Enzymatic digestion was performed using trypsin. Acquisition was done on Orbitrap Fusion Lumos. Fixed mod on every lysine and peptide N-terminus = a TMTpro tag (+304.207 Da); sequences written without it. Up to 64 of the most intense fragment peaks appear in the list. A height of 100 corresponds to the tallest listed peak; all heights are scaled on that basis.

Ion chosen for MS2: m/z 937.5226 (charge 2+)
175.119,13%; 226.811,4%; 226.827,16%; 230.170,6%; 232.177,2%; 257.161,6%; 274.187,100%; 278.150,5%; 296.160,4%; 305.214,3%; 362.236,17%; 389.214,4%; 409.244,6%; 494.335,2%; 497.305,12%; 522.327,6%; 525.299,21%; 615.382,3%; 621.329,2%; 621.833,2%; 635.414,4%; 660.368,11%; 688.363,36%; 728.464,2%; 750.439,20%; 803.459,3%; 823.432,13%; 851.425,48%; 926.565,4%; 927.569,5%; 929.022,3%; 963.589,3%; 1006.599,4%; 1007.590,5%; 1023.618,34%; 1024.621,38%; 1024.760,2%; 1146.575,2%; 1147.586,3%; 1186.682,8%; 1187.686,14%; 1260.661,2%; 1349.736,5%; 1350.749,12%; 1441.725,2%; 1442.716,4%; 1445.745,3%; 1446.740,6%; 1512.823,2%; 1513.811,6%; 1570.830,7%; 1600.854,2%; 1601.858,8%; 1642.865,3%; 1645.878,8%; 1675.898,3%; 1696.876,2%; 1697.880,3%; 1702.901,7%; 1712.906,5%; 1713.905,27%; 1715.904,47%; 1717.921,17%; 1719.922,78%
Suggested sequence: GYYYPPTLLLDVR
Confidence: 99%
Modifications: only the fixed ones
Elemental formula: C84[13C]7H137N17[15N]2O23
Mass error: -0.2 ppm
Matched intensity: 55%
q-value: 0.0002
Order taken from the database: P6-T7
Peak assignments: y2 at 274.187, b4 at 851.425, y9 M+1 at 1024.621, b3 at 688.363, y9 at 1023.618, b2 at 525.299, b1 at 362.236, a4 at 823.432, y1 at 175.119, a2 at 497.305, a3 at 660.368, y10 at 1186.682, PPTLL internal at 522.327, PPTL internal at 409.244, y2-NH3 at 257.161, PPT-H2O internal at 278.150, y11 at 1349.736, y8 M+1 at 927.569, PPT internal at 296.160, y3 at 389.214, y8 at 926.565, y9-NH3 at 1006.599, PPTLLL internal at 635.414, cleaved tag at 305.214, b7 M+1 at 1147.586, y5 at 615.382, y6 at 728.464, b7 at 1146.575, b11 at 1600.854